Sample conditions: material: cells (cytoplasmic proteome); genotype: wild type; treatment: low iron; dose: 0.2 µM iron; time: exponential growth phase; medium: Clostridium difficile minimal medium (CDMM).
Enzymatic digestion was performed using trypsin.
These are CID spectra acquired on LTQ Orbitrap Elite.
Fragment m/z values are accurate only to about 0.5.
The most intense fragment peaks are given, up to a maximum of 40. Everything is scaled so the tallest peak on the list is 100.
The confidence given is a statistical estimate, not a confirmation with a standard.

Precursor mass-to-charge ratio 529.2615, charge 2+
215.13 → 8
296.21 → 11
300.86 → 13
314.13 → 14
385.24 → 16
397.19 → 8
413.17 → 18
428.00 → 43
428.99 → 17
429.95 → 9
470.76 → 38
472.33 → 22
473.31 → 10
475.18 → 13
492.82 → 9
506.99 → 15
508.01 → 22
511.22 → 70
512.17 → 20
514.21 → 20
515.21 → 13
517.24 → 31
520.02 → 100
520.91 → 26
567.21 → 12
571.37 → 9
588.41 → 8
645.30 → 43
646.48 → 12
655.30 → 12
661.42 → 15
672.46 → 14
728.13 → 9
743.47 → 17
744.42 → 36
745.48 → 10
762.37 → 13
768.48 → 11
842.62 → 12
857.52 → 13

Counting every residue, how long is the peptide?
Length: 9 residues.

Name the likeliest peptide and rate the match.
1. (-17.03)-QAITEELDR, 99%

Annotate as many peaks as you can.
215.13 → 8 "unknown"
296.21 → 11 "b3"
300.86 → 13 "unknown"
314.13 → 14 "unknown"
385.24 → 16 "y3-H2O"
397.19 → 8 "b4"
413.17 → 18 "unknown"
428.00 → 43 "unknown"
428.99 → 17 "unknown"
429.95 → 9 "unknown"
470.76 → 38 "unknown"
472.33 → 22 "unknown"
473.31 → 10 "unknown"
475.18 → 13 "unknown"
492.82 → 9 "unknown"
506.99 → 15 "unknown"
508.01 → 22 "unknown"
511.22 → 70 "unknown"
512.17 → 20 "unknown"
514.21 → 20 "y4-H2O"
515.21 → 13 "unknown"
517.24 → 31 "unknown"
520.02 → 100 "precursor-H2O²⁺"
520.91 → 26 "unknown"
567.21 → 12 "unknown"
571.37 → 9 "unknown"
588.41 → 8 "unknown"
645.30 → 43 "unknown"
646.48 → 12 "unknown"
655.30 → 12 "b6"
661.42 → 15 "y5"
672.46 → 14 "unknown"
728.13 → 9 "unknown"
743.47 → 17 "unknown"
744.42 → 36 "unknown"
745.48 → 10 "unknown"
762.37 → 13 "y6"
768.48 → 11 "b7"
842.62 → 12 "unknown"
857.52 → 13 "unknown"

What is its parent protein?
Membrane protein (KRQ00_000102, A0A2S1QMD7), residues 216 to 224 (other genes whose proteins hold it: 1).